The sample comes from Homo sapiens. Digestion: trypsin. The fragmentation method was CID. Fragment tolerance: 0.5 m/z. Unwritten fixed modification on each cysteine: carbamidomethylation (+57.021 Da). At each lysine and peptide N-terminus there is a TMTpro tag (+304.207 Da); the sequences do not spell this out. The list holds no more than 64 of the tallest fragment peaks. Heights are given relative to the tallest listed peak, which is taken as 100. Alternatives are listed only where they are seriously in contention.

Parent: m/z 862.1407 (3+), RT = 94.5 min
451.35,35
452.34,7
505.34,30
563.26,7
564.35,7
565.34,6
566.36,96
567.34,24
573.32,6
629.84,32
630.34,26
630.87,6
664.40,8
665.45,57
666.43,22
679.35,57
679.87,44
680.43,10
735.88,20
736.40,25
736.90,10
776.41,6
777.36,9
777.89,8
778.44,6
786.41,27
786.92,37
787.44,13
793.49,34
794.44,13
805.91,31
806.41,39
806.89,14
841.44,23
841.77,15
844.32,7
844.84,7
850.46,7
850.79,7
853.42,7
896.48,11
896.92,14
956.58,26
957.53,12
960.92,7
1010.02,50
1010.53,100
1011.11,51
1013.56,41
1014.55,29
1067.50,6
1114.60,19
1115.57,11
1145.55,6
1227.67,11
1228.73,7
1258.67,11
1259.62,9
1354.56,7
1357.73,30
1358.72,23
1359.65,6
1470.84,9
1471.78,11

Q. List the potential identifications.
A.
* SLPGQNEDLVLTGYQVDK | confident, 99%

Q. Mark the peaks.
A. y1 (451.35) | y2 (566.36) | y3 (665.45) | y4 (793.49) | y5 (956.58) | y6 (1013.56) | y7 (1114.60) | y8 (1227.67) | b2 (505.34) | b8 (1145.55) | b8^2+ (573.32) | b9 (1258.67) | b9^2+ (629.84) | b10 (1357.73) | b10^2+ (679.35) | b11 (1470.84) | b11^2+ (736.40) | b12^2+ (786.92) | b14^2+ (896.92) | b16^2+ (1010.53) | b17^2+ (1067.50) | y4-NH3 (776.41) | b13-H2O^2+ (805.91) | y1 isotope (452.34) | y2 isotope (567.34) | y3 isotope (666.43) | y4 isotope (794.44) | y5 isotope (957.53) | y6 isotope (1014.55) | y7 isotope (1115.57) | y8 isotope (1228.73) | b9 isotope (1259.62) | b10 isotope (1358.72) | b11 isotope (1471.78)

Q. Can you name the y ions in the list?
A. y1, y2, y3, y4, y5, y6, y7 and y8.

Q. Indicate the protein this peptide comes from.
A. Cystatin-A (CSTA, P01040), residues 72 to 89.